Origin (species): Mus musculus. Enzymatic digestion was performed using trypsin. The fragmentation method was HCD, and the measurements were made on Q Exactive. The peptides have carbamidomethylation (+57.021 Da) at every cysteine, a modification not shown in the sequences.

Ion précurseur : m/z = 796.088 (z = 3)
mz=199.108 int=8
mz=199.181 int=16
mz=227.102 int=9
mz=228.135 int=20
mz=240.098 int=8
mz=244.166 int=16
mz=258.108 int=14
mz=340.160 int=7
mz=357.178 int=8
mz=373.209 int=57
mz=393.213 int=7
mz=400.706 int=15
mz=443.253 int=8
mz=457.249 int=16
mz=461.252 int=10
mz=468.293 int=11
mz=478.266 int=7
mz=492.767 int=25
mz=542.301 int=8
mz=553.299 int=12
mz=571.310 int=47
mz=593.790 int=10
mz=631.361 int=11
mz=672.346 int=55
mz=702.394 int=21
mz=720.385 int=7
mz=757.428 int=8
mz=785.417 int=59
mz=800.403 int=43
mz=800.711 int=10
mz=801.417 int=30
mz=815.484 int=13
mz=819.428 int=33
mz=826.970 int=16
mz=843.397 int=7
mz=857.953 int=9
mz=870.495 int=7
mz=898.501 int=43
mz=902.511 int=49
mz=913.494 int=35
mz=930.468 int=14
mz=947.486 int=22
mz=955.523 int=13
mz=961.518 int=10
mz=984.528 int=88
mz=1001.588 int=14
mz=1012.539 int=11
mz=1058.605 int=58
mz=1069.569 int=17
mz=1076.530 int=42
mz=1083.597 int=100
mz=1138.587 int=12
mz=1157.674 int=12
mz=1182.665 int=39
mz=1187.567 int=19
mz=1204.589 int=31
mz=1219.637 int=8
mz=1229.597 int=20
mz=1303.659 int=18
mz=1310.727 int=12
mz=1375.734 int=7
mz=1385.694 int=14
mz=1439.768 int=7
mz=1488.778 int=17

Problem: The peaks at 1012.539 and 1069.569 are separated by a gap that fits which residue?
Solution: They sit 57.030 apart, and that matches glycine (G) (residue mass 57.021).

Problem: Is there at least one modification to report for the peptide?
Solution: No, there is none to report.

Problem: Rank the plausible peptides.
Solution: DRAETVIIGGGCVGVSLAYHLAK, firm, 99%

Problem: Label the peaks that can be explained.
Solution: int. IGG at 228.135, b_7^2 at 393.213, y_8-NH3^2 at 443.253, y_4 at 468.293, b_9^2 at 478.266, y_5 at 631.361, y_6 at 702.394, a_7 at 757.428, b_7 at 785.417, y_16^2 at 801.417, y_7 at 815.484, b_8 at 898.501, y_8 at 902.511, b_9 at 955.523, y_9 at 1001.588, b_10 at 1012.539, y_10 at 1058.605, b_11 at 1069.569, y_11 at 1157.674, b_12 at 1229.597, b_14 at 1385.694, y_15 at 1488.778

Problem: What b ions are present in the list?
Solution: b7, b8, b9, b10, b11, b12 and b14.